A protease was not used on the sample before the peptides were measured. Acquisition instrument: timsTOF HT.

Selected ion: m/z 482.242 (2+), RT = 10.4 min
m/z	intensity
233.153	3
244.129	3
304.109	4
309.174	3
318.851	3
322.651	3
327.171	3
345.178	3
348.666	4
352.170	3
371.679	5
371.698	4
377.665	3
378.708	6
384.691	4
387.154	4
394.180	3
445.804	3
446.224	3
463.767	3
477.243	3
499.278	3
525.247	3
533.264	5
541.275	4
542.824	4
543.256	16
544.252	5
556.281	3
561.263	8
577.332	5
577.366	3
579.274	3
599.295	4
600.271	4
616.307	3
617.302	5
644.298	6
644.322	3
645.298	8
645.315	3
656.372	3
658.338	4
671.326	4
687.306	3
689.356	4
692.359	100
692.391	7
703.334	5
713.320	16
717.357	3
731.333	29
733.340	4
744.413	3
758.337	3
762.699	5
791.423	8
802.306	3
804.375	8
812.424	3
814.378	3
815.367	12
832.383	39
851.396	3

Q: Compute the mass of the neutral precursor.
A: Neutral mass = 2 × (m/z − 1.00728) = 962.469 Da.

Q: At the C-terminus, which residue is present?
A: That is leucine or isoleucine (L/I).

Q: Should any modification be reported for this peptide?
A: No, nothing to report.

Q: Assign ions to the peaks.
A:
| m/z | ion |
|---|---|
| 692.359 | y6 |
| 832.383 | b8 |
| 731.333 | b7 |
| 543.256 | b5 |
| 713.320 | b7-H2O |
| 815.367 | b8-NH3 |
| 791.423 | y7 |
| 644.298 | b6 |
| 577.332 | y5 |
| 703.334 | a7 |
| 387.154 | b4 |
| 525.247 | b5-H2O |
| 233.153 | y2 |
| 322.651 | b6^2 |
| 244.129 | a3 |
| 616.307 | a6 |
| 814.378 | b8-H2O |

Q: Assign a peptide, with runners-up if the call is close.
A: DGVDRTSTI - firm

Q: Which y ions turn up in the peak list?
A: y2, y5, y6 and y7.

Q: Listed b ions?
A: b4, b5, b6, b7 and b8.